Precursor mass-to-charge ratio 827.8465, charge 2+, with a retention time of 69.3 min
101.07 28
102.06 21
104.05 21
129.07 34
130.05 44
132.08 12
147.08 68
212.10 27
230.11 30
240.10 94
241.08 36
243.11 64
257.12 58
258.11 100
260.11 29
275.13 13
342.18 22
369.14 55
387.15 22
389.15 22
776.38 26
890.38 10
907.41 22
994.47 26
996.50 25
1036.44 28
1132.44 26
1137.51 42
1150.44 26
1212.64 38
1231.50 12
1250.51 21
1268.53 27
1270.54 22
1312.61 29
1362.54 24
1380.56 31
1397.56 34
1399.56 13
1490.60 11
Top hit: EQEMTEMRDVMQQ
Posterior probability: 0.99
Modified residues: none; Molecular formula: C64H107N19O26S3; Precursor mass error: -0.7 ppm; Matched intensity: 78%; Backbone bonds with an ion: 9 of 12; Measured neutral mass: 1653.678 Da
Identified fragments:
101.07 28 Q immonium
102.06 21 a1
104.05 21 M immonium
129.07 34 y1-18
130.05 44 y1-17
132.08 12 ?
147.08 68 y1
212.10 27 ?
230.11 30 a2
240.10 94 b2-18
241.08 36 b2-17
243.11 64 ?
257.12 58 y2-18
258.11 100 b2
260.11 29 internal MQ
275.13 13 y2
342.18 22 ?
369.14 55 b3-18
387.15 22 b3
389.15 22 y3-17
776.38 26 y6
890.38 10 y7-17
907.41 22 y7
994.47 26 ?
996.50 25 ?
1036.44 28 y8
1132.44 26 b9-18
1137.51 42 y9
1150.44 26 b9
1212.64 38 ?
1231.50 12 b10-18
1250.51 21 y10-18
1268.53 27 y10
1270.54 22 ?
1312.61 29 ?
1362.54 24 b11-18
1380.56 31 b11
1397.56 34 y11
1399.56 13 ?
1490.60 11 b12-18

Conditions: This sample is of Homo sapiens origin. Sample details: method: Q Exactive, LC-MS/MS. Ion dissociation was performed by HCD.